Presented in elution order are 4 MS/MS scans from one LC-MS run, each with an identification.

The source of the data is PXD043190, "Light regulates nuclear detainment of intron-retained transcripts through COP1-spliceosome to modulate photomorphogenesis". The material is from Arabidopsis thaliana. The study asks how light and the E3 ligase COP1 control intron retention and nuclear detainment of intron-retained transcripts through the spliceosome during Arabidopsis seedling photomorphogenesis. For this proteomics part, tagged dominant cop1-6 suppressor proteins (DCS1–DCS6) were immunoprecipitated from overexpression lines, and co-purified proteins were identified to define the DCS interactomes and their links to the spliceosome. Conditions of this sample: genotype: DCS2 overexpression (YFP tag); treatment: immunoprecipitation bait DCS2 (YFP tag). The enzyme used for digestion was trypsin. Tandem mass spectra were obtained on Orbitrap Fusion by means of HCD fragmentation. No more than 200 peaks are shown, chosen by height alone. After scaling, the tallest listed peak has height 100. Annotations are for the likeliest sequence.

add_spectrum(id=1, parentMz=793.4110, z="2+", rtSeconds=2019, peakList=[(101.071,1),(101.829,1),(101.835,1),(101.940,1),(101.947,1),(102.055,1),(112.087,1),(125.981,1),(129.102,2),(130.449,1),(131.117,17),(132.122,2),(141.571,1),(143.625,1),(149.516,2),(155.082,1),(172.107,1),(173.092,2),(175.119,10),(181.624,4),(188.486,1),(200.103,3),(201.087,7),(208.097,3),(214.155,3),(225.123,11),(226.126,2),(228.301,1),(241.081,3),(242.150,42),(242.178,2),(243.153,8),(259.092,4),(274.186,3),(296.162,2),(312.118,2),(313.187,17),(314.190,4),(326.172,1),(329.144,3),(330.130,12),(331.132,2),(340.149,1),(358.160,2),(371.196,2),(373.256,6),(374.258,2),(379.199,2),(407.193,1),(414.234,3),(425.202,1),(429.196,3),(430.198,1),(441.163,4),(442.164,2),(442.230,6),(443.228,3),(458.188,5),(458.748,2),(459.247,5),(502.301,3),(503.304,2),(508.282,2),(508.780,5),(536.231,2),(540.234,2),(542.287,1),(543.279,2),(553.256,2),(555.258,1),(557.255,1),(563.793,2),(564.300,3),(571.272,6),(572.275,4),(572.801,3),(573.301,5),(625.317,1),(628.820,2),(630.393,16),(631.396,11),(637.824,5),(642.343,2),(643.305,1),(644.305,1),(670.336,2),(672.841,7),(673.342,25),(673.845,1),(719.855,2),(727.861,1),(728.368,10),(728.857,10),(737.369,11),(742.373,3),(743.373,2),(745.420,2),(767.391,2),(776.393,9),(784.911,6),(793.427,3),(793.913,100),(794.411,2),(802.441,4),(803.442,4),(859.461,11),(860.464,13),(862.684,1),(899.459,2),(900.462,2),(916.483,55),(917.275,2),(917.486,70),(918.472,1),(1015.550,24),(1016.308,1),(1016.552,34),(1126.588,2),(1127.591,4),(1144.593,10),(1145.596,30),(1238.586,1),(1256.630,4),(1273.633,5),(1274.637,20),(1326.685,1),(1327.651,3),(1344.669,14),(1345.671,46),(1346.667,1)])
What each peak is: 175.119 [y1 +R], 274.186 [y2 +V], 373.256 [y3 +V], 502.301 [y4 +E], 630.393 [y5 +K], 745.420 [y6 +D], 802.441 [y7 +G], 859.461 [y8 +G], 916.483 [y9 +G], 458.748 [y9++], 1015.550 [y10 +V], 508.282 [y10++], 1144.593 [y11 +E], 572.801 [y11++], 1273.633 [y12 +E], 1344.669 [y13 +A], 672.841 [y13++], 242.150 [b2 +LQ], 313.187 [b3 +A], 442.230 [b4 +E], 571.272 [b5 +E], 670.336 [b6 +V], 899.459 [y9-NH3], 1126.588 [y11-H2O], 563.793 [y11-H2O++], 1327.651 [y13-NH3], 727.861 [y14-H2O++], 225.123 [b2-NH3], 296.162 [b3-NH3], 425.202 [b4-NH3], 553.256 [b5-H2O], 214.155 [a2], 414.234 [a4], 543.279 [a5], 642.343 [a6], 172.107 [internal-QA-CO], 173.092 [internal-AE-CO], 200.103 [internal-QA], 201.087 [internal-AE], 241.081 [internal-EE-H2O], 259.092 [internal-EE], 312.118 [internal-AEE-H2O], 329.144 [internal-QAE], 330.130 [internal-AEE], 340.149 [internal-EEV-H2O], 358.160 [internal-EEV], 429.196 [internal-AEEV], 458.188 [internal-QAEE], 101.071 [immonium Q], 102.055 [immonium E], 112.087 [immonium R-NH3], 226.126 [b2-NH3 isotope], 243.153 [b2 isotope], 314.190 [b3 isotope], 331.132 [internal-AEE isotope], 374.258 [y3 isotope], 430.198 [internal-AEEV isotope], 503.304 [y4 isotope], 572.275 [b5 isotope], 631.396 [y5 isotope], 803.442 [y7 isotope]
Peptide: LQAEEVGGGDKEVVR, very high
Mods: none | Precursor mass error: -2.1 ppm | Stretches of unproven order: L1-Q2

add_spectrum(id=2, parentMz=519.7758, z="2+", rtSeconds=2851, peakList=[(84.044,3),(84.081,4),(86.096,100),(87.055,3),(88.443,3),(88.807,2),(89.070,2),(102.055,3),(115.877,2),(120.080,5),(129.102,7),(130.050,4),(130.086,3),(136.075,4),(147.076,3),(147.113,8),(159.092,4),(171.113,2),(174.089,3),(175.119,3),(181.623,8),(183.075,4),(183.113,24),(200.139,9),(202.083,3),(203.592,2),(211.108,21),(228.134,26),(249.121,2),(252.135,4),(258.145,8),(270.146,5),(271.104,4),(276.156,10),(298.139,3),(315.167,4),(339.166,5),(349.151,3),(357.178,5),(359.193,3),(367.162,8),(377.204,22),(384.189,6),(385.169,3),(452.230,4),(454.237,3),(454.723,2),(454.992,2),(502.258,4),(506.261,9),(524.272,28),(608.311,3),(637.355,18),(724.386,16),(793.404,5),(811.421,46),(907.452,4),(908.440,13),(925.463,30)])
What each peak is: 147.113 [y1 +K], 276.156 [y2 +E], 377.204 [y3 +T], 524.272 [y4 +F], 637.355 [y5 +I], 724.386 [y6 +S], 811.421 [y7 +S], 925.463 [y8 +N], 228.134 [b2 +LN], 315.167 [b3 +S], 129.102 [y1-H2O], 130.086 [y1-NH3], 258.145 [y2-H2O], 359.193 [y3-H2O], 506.261 [y4-H2O], 793.404 [y7-H2O], 907.452 [y8-H2O], 908.440 [y8-NH3], 454.723 [y8-NH3++], 211.108 [b2-NH3], 298.139 [b3-NH3], 384.189 [b4-H2O], 385.169 [b4-NH3], 200.139 [a2], 174.089 [internal-NS-CO], 202.083 [internal-NS], 249.121 [internal-FT], 84.044 [immonium E-H2O], 84.081 [immonium K-NH3], 86.096 [immonium L/I], 87.055 [immonium N], 102.055 [immonium E], 120.080 [immonium F]
Peptide: LNSSIFTEK, very high
Mods: none | Precursor mass error: -2.2 ppm | Stretches of unproven order: none

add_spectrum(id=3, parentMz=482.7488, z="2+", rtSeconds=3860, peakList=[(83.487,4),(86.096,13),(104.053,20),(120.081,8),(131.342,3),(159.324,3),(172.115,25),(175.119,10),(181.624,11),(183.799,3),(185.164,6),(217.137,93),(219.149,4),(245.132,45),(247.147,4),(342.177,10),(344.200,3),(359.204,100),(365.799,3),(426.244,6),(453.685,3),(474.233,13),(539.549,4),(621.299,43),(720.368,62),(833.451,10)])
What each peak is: 175.119 [y1 +R], 359.204 [y3 +PS], 474.233 [y4 +D], 621.299 [y5 +F], 720.368 [y6 +V], 833.451 [y7 +L], 245.132 [b2 +ML], 344.200 [b3 +V], 342.177 [y3-NH3], 217.137 [a2], 86.096 [immonium L/I], 104.053 [immonium M], 120.081 [immonium F]
Peptide: MLVFDPSR, very high
Mods: none | Precursor mass error: -1.8 ppm | Stretches of unproven order: P6-S7

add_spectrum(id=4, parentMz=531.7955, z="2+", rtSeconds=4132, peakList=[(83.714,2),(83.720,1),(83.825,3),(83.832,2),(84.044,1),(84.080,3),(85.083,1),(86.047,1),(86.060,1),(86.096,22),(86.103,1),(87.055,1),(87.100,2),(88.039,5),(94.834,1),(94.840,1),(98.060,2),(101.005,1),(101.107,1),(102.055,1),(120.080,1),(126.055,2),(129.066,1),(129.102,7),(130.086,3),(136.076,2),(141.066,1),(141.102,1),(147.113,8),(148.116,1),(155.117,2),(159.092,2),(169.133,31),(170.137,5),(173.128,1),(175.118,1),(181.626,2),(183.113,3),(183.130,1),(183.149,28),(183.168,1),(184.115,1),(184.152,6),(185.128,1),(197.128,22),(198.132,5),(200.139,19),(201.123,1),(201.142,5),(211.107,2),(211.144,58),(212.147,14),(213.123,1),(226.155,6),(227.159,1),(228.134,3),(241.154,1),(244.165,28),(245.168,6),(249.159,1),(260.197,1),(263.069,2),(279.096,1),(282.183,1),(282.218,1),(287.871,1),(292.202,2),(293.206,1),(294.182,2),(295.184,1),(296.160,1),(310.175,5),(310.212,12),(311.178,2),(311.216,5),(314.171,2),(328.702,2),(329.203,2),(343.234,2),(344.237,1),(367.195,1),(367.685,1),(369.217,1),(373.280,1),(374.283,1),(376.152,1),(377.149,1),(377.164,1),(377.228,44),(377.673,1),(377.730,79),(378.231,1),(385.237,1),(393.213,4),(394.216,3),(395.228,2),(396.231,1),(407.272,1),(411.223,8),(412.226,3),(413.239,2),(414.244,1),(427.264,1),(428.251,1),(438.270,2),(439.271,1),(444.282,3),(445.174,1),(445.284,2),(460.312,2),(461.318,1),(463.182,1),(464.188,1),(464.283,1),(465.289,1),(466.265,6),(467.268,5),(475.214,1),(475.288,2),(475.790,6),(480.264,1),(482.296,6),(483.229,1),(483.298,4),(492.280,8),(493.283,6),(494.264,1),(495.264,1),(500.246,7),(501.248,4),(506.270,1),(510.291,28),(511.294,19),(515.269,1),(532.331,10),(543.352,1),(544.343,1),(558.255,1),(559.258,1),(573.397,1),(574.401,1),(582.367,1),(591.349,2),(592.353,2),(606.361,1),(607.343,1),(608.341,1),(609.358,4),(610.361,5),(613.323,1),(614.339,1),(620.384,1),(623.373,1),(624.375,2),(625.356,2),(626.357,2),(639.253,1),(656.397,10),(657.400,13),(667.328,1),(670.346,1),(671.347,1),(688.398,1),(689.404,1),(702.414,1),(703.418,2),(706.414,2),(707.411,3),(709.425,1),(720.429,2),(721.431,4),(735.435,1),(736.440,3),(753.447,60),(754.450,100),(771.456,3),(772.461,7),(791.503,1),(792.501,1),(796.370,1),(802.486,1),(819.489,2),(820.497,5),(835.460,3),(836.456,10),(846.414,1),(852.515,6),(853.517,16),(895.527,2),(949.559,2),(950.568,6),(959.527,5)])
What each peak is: 147.113 [y1 +K], 260.197 [y2 +I], 373.280 [y3 +L], 460.312 [y4 +S], 573.397 [y5 +I], 720.429 [y6 +M[Oxidation]], 835.460 [y7 +D], 228.134 [b2 +NI], 129.102 [y1-H2O], 130.086 [y1-NH3], 702.414 [y6-H2O], 771.456 [y7-CH4SO], 466.265 [y8-NH3++], 211.107 [b2-NH3], 87.055 [a1], 200.139 [a2], 84.080 [immonium K-NH3], 86.096 [immonium L/I], 88.039 [immonium D], 101.107 [immonium K], 85.083 [immonium K-NH3 isotope], 87.100 [immonium L/I isotope], 148.116 [y1 isotope], 201.142 [a2 isotope], 461.318 [y4 isotope]
Peptide: NIDM[Oxidation]ISLIK, high
Mods: oxidation on M4 | Precursor mass error: -2.5 ppm | Stretches of unproven order: N1-I2